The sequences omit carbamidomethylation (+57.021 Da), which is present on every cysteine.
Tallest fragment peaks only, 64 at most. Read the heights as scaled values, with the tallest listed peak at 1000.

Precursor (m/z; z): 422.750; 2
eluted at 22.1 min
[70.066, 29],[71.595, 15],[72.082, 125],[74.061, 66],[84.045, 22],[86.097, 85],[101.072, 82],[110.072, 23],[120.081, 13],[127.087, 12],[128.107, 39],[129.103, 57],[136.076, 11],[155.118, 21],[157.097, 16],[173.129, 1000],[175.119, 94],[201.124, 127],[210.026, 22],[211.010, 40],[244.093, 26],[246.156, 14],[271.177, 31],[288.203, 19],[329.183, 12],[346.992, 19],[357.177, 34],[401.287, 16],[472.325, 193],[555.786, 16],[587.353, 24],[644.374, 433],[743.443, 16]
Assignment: TVGDALIR (prob. 99%)
Modified residues: none
Chemical formula: C36H65N11O12
Calculated mass: 843.4814 Da
Source protein: Negative regulator of flagellin synthesis (flgM, A0A0S4KS04)
Protein positions: 86-93
Observed mass: 843.485 Da
Order not fixed by the main ion series: none
Ions assigned: 173.129: a2; 644.374: y6; 472.325: y4; 201.124: b2; 72.082: imm V; 175.119: y1; 86.097: imm L/I; 74.061: a1; 129.103: internal VG-CO; 357.177: internal GDAL; 271.177: y2-NH3; 244.093: internal GDA; 587.353: y5; 288.203: y2; 401.287: y3; 743.443: y7; 157.097: internal VG

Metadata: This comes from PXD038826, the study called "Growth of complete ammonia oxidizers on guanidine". Derived from Candidatus Nitrospira inopinata. The enzyme used for digestion was trypsin. MS instrument: Q Exactive HF | fragmentation: HCD.